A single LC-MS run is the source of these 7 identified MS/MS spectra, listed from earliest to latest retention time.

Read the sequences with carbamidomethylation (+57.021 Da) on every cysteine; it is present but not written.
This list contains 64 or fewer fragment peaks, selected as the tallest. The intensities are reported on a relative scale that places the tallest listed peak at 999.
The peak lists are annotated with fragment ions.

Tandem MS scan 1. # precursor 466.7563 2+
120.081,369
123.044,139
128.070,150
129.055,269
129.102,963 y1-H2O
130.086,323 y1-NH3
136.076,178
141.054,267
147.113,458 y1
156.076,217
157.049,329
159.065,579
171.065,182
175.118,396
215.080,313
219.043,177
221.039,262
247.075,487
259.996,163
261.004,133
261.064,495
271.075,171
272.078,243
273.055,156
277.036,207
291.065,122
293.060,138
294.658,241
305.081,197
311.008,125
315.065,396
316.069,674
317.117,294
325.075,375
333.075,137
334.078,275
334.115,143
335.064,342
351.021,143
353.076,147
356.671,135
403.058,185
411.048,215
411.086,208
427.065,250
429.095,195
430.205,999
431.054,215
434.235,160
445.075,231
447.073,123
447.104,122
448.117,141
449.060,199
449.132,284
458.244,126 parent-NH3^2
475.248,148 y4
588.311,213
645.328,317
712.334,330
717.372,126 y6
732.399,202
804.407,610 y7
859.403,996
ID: KSELEQAK
Conf.: 90%

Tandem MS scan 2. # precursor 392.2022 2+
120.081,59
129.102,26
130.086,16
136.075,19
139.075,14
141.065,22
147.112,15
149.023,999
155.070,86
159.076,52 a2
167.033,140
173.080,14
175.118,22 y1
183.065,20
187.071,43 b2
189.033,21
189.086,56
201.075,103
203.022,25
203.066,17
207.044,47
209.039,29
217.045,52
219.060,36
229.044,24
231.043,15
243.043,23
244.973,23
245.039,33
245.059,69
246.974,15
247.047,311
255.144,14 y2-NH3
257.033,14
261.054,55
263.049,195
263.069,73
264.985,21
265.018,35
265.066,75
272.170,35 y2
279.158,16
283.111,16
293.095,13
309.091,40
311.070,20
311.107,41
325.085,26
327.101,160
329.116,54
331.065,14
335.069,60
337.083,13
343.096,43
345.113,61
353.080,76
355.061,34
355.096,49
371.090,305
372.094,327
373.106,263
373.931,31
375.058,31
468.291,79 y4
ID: GEEPVPR
Conf.: 90%

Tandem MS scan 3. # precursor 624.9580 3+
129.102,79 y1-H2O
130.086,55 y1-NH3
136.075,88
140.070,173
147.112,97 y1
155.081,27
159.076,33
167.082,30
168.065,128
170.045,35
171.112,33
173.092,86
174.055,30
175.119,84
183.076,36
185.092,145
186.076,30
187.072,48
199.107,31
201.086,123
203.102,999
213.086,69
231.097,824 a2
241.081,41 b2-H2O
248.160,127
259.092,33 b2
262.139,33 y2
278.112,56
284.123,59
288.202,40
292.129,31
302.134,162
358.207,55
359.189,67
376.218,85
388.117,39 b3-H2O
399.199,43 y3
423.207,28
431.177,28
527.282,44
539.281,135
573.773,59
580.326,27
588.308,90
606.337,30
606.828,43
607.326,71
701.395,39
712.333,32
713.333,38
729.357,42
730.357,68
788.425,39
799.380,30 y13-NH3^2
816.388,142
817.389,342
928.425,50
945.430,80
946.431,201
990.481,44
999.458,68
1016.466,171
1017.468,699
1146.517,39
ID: EEM(ox)EEITQQQLVHDK
Conf.: 90%

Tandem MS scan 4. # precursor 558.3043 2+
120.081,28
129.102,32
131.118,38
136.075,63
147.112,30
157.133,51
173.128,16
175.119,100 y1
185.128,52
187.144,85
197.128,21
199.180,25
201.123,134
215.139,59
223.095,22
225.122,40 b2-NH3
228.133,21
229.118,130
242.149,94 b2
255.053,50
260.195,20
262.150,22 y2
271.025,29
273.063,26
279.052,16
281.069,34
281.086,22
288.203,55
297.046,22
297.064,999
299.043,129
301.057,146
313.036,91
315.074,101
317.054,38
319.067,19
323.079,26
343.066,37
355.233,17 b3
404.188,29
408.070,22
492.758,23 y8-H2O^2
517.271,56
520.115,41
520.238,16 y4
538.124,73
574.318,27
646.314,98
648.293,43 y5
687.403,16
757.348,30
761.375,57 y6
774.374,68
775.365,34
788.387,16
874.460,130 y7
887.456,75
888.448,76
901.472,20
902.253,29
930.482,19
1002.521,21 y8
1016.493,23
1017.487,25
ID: IQLLQEESR
Conf.: 90%
Another precursor seems to contribute: VELQELNDR, 2+, precursor 558.29. Ions: b2 229.118, y3 404.188, y4 517.271, y5 646.314, y6 774.374, y7 887.456, y8 1016.493

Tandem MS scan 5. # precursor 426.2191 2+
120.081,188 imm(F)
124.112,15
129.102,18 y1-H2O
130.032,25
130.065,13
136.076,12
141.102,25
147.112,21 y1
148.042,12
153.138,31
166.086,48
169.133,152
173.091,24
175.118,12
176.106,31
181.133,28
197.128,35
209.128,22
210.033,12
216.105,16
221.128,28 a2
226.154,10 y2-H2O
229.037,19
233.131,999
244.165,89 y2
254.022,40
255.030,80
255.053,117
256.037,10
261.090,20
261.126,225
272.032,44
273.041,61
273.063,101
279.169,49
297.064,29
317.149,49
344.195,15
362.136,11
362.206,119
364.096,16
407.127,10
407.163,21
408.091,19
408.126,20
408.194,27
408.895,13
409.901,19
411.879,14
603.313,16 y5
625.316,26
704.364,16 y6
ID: FTMEVPK
Conf.: 90%

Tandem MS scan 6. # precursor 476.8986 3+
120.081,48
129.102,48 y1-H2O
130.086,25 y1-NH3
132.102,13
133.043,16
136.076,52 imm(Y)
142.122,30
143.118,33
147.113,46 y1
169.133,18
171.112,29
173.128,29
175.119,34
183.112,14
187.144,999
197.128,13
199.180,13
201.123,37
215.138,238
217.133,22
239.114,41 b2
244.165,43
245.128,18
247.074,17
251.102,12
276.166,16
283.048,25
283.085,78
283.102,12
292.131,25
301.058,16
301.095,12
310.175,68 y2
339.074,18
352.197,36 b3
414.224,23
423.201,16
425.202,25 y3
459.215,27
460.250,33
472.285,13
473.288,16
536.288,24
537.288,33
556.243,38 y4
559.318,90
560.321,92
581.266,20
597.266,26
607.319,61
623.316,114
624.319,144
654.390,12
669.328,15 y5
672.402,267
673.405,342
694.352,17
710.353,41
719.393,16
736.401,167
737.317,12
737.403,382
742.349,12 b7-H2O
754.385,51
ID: THIYSGTLMDYK
Conf.: 90%
Another precursor seems to contribute: TILSLM(ox)TR, 2+, precursor 475.77. Ions: y1 175.119, b2 215.138, y2 276.166, y3 423.201, y4 536.288, y5 623.316, y6 736.401

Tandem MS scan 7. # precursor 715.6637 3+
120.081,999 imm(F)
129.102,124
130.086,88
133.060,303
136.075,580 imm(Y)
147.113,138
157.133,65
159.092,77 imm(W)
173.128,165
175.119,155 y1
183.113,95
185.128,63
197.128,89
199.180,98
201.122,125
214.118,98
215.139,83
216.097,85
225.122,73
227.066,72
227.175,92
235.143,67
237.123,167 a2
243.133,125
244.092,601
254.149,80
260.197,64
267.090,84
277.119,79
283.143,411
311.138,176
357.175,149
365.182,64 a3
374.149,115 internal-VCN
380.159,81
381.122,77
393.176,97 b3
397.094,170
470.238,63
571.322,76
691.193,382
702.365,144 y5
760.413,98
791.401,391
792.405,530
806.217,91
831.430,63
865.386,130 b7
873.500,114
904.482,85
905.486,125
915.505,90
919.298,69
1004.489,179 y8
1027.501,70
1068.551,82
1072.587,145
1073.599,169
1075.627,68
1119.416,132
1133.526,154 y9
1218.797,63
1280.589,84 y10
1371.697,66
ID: TYQVCNVFESSQNNWLR
Conf.: 90%

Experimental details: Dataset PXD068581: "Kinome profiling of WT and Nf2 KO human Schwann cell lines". Sample: Homo sapiens. The sample: strain: hTERT ipn02.3 2lambda Schwann cell line; material: cultured Schwann cells; genotype: NF2 knockout; clone: NF2 knockout clone 3; medium: DMEM with 10% fetal bovine serum; extract: multiplexed kinase inhibitor bead (MIB) enrichment. enzyme=trypsin. Acquisition details: instrument Q Exactive HF, fragmentation HCD.